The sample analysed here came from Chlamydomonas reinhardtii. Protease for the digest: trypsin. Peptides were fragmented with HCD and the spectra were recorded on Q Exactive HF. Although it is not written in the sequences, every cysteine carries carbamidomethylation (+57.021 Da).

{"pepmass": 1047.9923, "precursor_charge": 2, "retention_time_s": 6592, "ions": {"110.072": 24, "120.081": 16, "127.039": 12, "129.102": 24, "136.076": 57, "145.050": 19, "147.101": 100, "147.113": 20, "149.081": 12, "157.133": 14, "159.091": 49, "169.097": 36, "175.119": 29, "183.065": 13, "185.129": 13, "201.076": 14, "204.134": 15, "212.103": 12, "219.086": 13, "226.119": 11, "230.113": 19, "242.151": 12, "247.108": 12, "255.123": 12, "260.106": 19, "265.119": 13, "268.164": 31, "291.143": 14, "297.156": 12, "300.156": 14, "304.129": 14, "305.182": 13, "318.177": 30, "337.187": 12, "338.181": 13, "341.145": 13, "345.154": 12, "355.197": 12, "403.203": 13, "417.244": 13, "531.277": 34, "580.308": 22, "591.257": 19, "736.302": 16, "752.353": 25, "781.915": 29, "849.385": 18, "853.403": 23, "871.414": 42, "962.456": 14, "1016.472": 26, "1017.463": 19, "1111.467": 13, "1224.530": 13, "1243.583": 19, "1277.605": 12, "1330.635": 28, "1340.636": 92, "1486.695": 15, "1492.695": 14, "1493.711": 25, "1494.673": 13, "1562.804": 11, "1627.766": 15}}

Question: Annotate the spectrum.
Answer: 129.102 = y1-H2O+, 136.076 = immonium Y, 147.113 = y1+, 159.091 = immonium W, 204.134 = y2+, 304.129 = b3-H2O+, 318.177 = y3+, 345.154 = internal TWG, 417.244 = y4+, 580.308 = y5+, 591.257 = b5-H2O+, 752.353 = y7+, 853.403 = y8+, 1016.472 = y9+, 1243.583 = y12+, 1330.635 = y13+, 1486.695 = y15+

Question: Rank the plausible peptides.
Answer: GTYTWGVSGAVYTGDYVNGK
Estimated confidence: 99%

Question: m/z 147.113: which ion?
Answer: That peak, m/z 147.113, is y1+: the last residue (K), charge 1+.

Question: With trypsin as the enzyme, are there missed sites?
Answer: No.